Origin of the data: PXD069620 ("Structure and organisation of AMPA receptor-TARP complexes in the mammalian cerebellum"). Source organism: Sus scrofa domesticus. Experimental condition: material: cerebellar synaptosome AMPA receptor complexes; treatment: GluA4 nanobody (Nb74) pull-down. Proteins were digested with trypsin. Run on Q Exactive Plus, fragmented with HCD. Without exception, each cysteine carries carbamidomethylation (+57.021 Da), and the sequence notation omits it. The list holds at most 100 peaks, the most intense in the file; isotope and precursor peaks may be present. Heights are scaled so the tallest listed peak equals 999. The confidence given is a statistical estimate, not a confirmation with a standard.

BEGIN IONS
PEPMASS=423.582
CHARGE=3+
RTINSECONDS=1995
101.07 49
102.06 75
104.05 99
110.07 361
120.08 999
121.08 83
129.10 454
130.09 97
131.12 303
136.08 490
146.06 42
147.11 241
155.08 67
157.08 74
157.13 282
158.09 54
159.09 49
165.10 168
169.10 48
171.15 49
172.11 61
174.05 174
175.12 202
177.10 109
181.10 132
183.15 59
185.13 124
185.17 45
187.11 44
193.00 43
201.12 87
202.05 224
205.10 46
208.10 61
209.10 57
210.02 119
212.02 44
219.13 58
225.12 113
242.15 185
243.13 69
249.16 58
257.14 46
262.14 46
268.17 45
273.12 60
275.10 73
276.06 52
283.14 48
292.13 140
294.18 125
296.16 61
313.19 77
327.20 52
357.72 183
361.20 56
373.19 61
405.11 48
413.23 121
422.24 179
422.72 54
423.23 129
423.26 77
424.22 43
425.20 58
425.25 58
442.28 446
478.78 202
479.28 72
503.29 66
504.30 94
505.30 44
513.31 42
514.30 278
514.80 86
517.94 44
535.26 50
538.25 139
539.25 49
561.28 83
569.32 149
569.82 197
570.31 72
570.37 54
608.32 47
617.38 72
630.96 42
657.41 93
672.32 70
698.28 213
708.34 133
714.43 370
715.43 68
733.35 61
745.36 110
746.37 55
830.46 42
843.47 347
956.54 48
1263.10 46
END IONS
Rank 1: LQALEGSKPGLR, probability 99%
Calculated mass: 1267.7248 Da; Bond coverage: 8 of 11; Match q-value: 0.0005
Fragment ions: 175.12: y1 | 442.28: y4 | 570.37: y5 | 657.41: y6 | 714.43: y7 | 357.72: y7++ | 843.47: y8 | 478.78: y9++ | 514.30: y10++ | 242.15: b2 | 313.19: b3 | 158.09: y1-NH3 | 425.25: y4-NH3 | 413.23: y8-H2O++ | 569.32: y11-H2O++ | 569.82: y11-NH3++ | 225.12: b2-NH3 | 296.16: b3-NH3 | 268.17: int PGL | 101.07: immonium Q | 102.06: immonium E | 479.28: y9++ isotope | 514.80: y10++ isotope | 715.43: y7 isotope